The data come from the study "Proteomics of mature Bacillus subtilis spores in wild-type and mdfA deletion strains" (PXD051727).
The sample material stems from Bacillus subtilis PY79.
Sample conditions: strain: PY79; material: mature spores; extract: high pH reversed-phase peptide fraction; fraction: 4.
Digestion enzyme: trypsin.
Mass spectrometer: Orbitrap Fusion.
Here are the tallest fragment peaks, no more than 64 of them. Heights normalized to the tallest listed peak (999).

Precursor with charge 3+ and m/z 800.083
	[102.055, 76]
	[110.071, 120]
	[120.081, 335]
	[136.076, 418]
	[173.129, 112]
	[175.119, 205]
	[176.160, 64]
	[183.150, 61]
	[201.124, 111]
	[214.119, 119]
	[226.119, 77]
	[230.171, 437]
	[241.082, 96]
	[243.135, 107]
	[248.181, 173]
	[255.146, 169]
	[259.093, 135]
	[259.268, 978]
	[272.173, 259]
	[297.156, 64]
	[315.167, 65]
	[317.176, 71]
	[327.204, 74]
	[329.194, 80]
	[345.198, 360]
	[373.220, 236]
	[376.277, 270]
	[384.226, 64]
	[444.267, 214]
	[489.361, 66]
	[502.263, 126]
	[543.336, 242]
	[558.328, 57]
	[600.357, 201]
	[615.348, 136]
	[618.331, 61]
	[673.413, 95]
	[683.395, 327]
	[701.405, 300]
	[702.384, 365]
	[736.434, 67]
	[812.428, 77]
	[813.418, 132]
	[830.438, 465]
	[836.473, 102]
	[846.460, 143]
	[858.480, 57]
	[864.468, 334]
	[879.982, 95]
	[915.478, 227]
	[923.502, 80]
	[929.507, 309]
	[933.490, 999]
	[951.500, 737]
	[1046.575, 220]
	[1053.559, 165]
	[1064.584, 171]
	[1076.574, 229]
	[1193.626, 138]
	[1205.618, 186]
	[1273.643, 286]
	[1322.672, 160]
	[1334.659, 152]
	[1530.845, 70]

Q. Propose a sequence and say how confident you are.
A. (+229.16)-N(+0.98)VVGTYSIEEFVQSLETPR
P(correct): 0.99

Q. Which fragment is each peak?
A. {"175.119": "y(1)", "272.173": "y(2)", "373.220": "y(3)", "502.263": "y(4)", "615.348": "y(5)", "702.384": "y(6)", "830.438": "y(7)", "929.507": "y(8)", "1076.574": "y(9)", "1205.618": "y(10)", "1334.659": "y(11)", "345.198": "b(1)", "444.267": "b(2)", "543.336": "b(3)", "600.357": "b(4)", "701.405": "b(5)", "864.468": "b(6)", "951.500": "b(7)", "1064.584": "b(8)", "1193.626": "b(9)", "1322.672": "b(10)", "255.146": "y(2)-NH3", "812.428": "y(7)-H2O", "813.418": "y(7)-NH3", "683.395": "b(5)-H2O", "846.460": "b(6)-H2O", "933.490": "b(7)-H2O", "1046.575": "b(8)-H2O", "673.413": "a(5)", "836.473": "a(6)", "923.502": "a(7)", "173.129": "internal-SI-CO", "201.124": "internal-SI", "241.082": "internal-EE-H2O", "243.135": "internal-IE", "259.093": "internal-EE", "297.156": "internal-VQS-H2O", "315.167": "internal-VQS", "102.055": "imm E", "120.081": "imm F", "136.076": "imm Y", "230.171": "cleaved tag"}

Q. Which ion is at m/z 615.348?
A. m/z 615.348 is y(5): the last 5 residues (LETPR), charge 1+.

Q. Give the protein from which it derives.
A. 6-phosphogluconate dehydrogenase, NADP(+)-dependent, decarboxylating (gndA, P80859), residues 50 to 68.

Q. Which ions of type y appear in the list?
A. y1, y2, y3, y4, y5, y6, y7, y8, y9, y10 and y11.

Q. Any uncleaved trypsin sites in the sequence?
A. Missed sites: 0.